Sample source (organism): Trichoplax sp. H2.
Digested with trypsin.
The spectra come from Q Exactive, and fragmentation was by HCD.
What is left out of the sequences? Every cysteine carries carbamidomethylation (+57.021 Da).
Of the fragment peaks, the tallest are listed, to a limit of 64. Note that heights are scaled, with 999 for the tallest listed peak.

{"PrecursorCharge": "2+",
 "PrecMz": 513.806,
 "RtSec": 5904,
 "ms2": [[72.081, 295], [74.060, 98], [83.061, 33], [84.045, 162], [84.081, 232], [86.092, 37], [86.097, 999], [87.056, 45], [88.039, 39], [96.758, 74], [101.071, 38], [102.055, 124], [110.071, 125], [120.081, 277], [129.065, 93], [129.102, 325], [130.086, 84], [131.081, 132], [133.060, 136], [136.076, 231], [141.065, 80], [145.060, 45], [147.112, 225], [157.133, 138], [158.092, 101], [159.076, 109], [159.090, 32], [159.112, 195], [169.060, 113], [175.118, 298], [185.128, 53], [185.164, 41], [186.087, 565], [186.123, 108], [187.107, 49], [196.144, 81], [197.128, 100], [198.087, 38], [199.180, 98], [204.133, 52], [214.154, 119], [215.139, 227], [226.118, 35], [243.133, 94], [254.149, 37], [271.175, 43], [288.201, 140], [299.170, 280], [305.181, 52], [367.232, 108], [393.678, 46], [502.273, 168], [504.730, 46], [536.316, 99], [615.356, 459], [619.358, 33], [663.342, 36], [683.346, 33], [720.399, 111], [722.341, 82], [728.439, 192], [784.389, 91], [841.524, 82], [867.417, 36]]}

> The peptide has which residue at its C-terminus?
The residue is arginine (R).

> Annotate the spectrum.
imm. Q-NH3 (84.05); imm. L/I (86.10); imm. N (87.06); imm. Q (101.07); a_2 (158.09); b_2-NH3 (169.06); y_1 (175.12); b_2 (186.09); a_3 (271.18); b_3 (299.17); y_4 (502.27); y_5 (615.36); y_6 (728.44); y_7 (841.52)

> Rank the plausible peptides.
- ANLIIQQAR (99%)